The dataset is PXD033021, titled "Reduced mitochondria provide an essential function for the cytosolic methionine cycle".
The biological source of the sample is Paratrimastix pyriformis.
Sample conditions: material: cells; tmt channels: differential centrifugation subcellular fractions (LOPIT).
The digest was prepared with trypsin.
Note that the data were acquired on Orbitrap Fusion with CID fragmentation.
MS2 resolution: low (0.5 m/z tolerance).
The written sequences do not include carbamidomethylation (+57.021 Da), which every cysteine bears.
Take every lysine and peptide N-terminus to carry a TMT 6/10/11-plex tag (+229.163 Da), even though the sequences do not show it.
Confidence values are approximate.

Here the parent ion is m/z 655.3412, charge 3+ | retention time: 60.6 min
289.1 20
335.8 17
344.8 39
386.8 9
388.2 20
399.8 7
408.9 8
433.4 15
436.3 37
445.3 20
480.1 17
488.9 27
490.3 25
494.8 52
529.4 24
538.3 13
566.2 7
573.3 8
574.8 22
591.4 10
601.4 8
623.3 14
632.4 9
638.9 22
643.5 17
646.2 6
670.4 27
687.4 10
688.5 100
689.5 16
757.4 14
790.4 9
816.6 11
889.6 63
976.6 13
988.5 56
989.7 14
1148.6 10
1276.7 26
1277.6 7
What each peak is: y2 +GK at 433.4; y3 +G at 490.3; y4 +T at 591.4; y5 +P at 688.5; y5++ at 344.8; y6 +Q at 816.6; y6++ at 408.9; y7 +C at 976.6; y7++ at 488.9; y8++ +V at 538.3; b5 at 790.4; b6 +V at 889.6; b6++ at 445.3; b7 +V at 988.5; b7++ at 494.8; b8 +C at 1148.6; b8++ at 574.8; b9 +Q at 1276.7; b10++ +P at 687.4; y4-H2O at 573.3; y5-H2O at 670.4; y6-H2O++ at 399.8; y8-H2O++ at 529.4; b8-H2O++ at 566.2; b12-H2O++ at 757.4; y5 isotope at 689.5; b7 isotope at 989.7; b9 isotope at 1277.6
Suggested sequence: GNCQTVVCQPTGGK 99%
Modified residues: only the fixed ones; Molecular formula: C75[13C]8H140N22[15N]2O26S2; Theoretical neutral mass: 1963.0021 Da; Matched intensity: 77%; Bond coverage: 8 of 13; Neutral mass: 1963.002 Da; Residues the ladder does not order: G1-T5, G13-K14